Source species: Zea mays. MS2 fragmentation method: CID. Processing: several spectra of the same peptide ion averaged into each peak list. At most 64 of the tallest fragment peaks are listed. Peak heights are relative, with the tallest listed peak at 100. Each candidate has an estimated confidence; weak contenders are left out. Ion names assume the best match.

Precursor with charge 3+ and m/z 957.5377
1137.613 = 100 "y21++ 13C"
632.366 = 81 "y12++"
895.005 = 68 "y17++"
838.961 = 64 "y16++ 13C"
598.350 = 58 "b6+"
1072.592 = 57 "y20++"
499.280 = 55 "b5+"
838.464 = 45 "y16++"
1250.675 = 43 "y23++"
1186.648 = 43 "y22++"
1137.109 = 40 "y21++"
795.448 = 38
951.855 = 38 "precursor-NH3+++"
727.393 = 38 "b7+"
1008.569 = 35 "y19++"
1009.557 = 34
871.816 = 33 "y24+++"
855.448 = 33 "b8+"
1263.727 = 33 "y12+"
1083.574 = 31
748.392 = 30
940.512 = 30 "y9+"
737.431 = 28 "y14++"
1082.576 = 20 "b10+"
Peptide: SAVLQVEQNLLSDPLPILATVTHGLNK, good
Modifications: none | Formula: C128H216N34O40 | Theoretical neutral mass: 2869.5913 Da | Share of listed intensity explained: 88% | Backbone bonds with an ion: 11 of 26 | Residues the ladder does not order: S1-V3, N9-L10, S12-D13, P14-L15, P16-L18, A19-K27